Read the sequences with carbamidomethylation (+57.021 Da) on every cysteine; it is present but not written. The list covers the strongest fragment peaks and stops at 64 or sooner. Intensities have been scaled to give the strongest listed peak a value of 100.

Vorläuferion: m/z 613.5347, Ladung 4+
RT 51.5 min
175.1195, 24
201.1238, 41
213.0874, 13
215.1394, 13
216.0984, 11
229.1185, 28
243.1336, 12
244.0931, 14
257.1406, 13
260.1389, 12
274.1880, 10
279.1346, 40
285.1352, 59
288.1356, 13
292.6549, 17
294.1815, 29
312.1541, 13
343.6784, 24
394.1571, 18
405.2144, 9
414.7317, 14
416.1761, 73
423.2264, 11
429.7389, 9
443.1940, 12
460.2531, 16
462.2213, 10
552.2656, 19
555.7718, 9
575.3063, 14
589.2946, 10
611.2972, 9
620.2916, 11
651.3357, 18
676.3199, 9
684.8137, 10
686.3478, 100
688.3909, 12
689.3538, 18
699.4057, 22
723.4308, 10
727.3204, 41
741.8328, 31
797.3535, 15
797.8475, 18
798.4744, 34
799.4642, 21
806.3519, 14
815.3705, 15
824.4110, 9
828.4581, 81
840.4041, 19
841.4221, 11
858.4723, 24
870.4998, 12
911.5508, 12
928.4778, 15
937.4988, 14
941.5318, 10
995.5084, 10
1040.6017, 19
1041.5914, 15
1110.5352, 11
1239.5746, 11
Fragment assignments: 294.1815 y2 +FK; 423.2264 y3 +E; 552.2656 y4 +E; 651.3357 y5 +V; 995.5084 y8 +TDK; 1110.5352 y9 +D; 555.7718 y9²⁺; 1239.5746 y10 +E; 620.2916 y10²⁺; 684.8137 y11²⁺ +E; 741.8328 y12²⁺ +N; 806.3519 y13²⁺ +E; 285.1352 b2 +FH; 416.1761 b3 +M; 727.3204 b6 +PVD; 840.4041 b7 +L; 405.2144 y3-H2O; 797.3535 y13-H2O²⁺; 797.8475 y13-NH3²⁺; 257.1406 a2; 312.1541 PVD internal; 443.1940 MPVD internal
Likeliest peptide: FHMPVDLENEEDTDKVEEFK
Chance of being right: 99%
Formula: C107H159N25O39S; Calculated mass: 2450.0948 Da; Backbone bonds with an ion: 13 of 19; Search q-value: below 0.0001; Order not fixed by the main ion series: F1-H2, P4-D6, T13-K15, F19-K20

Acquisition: Proteins were cut into peptides with trypsin. MS/MS fragmentation: HCD.